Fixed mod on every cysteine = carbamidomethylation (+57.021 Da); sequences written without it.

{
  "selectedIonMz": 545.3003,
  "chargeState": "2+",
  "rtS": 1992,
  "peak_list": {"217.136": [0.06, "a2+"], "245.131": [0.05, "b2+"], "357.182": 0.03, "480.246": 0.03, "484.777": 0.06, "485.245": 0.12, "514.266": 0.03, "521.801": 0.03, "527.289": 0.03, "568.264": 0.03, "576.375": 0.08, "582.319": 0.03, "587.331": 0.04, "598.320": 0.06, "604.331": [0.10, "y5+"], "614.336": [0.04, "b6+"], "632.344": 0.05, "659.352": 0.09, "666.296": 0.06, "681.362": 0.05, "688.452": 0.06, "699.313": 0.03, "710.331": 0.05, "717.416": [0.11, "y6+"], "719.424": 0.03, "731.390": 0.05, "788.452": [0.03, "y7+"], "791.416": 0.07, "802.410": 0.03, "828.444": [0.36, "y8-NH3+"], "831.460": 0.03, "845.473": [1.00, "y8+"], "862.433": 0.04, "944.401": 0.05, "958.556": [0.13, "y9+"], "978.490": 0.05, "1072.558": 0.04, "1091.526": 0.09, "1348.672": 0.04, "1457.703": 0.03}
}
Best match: MIGAIQDITK
Chance of being right: 0.99
Alternative assignments: none
Mods: none
Elemental formula: C47H84N12O15S
Precursor error: -3.6 ppm
Matched intensity: 56%
Bond coverage: 6 of 9
Neutral mass: 1088.586 Da
Order not shown by the fragments: D7-K10

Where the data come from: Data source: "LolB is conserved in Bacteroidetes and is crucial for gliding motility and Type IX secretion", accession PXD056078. Organism(s): Flavobacterium johnsoniae. The digestion used trypsin. Instrument of acquisition: timsTOF Pro.